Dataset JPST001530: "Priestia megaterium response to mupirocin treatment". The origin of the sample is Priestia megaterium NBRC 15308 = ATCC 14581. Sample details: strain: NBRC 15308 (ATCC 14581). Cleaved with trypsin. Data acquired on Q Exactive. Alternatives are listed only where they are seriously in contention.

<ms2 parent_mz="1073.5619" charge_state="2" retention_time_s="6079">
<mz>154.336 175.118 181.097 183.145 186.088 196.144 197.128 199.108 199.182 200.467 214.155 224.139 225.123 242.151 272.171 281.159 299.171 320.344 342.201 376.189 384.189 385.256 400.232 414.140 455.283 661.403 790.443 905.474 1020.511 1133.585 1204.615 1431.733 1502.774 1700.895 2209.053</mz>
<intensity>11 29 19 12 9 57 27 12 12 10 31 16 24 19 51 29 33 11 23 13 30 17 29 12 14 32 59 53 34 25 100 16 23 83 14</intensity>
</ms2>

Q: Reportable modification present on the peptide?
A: No, there is none to report.

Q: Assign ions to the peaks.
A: 175.118 y1; 272.171 y2; 385.256 y3; 661.403 y5; 790.443 y6; 905.474 y7; 1020.511 y8; 1133.585 y9; 1204.615 y10; 1431.733 y12; 1502.774 y13; 1700.895 y15; 242.151 b2; 299.171 b3; 224.139 b2-H2O; 225.123 b2-NH3; 281.159 b3-H2O; 214.155 a2; 181.097 int. PT-H2O; 186.088 int. AN; 199.108 int. PT; 384.189 int. PTAN

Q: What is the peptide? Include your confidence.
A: QIGFPTANIALDDEYLLPR (confidence 99%)

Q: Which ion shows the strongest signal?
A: m/z 1204.615 = y10; the last 10 residues (ALDDEYLLPR), charge 1+.

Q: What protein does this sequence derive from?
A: Riboflavin biosynthesis protein (ribF, A0A0B6AXI2), residues 205 to 223.

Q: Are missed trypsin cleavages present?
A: None present.

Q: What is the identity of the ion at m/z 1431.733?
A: The signal at m/z 1431.733 is annotated y12: the last 12 residues (NIALDDEYLLPR), charge 1+.